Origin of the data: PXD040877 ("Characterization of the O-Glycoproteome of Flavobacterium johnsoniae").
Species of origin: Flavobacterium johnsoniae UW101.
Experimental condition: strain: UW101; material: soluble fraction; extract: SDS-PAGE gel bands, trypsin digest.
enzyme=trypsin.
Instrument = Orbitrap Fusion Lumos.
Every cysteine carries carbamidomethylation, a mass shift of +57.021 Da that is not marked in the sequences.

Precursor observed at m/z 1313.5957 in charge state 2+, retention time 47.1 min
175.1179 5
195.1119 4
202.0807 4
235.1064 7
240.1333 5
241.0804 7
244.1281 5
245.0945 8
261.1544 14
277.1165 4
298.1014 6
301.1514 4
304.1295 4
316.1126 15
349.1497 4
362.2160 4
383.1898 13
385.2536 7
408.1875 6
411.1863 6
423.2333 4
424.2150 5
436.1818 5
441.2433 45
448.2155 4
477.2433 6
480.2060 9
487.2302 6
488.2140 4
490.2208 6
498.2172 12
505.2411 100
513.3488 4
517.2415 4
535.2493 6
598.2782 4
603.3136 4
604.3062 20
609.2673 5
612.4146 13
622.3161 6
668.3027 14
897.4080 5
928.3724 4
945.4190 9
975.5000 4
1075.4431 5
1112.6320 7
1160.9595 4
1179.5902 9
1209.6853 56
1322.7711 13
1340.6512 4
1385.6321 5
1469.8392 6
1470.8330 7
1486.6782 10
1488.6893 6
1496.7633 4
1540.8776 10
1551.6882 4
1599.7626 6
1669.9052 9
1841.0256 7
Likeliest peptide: EEGLSFSNVITFNLDEYYPM[Oxidation]NK
Conf.: good
Other contenders: none close
Mods: oxidation on M20
Molecular formula: C118H172N26O40S
Error: -6.7 ppm
Explained intensity: 51%
Cleavages seen: 6 of 21
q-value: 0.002
Protein match: Glucosamine-6-phosphate deaminase (nagB, A5FAF3)
Residues: 79-100
Explained peaks: y4 (505.2411), y4-CH4SO (441.2433), y5-CH4SO (604.3062), b3 (316.1126), y5 (668.3027), y2 (261.1544), b5-H2O (498.2172), y12-CH4SO (1486.6782), b9-H2O (945.4190), b2-H2O (241.0804), y4-H2O (487.2302), b4-H2O (411.1863), y13-CH4SO (1599.7626), y3 (408.1875), b3-H2O (298.1014), y11-CH4SO (1385.6321), y8 (1075.4431), internal SFSN (436.1818), y2-NH3 (244.1281), internal SNV (301.1514), y4-NH3 (488.2140), internal FSNV (448.2155), internal FSN (349.1497)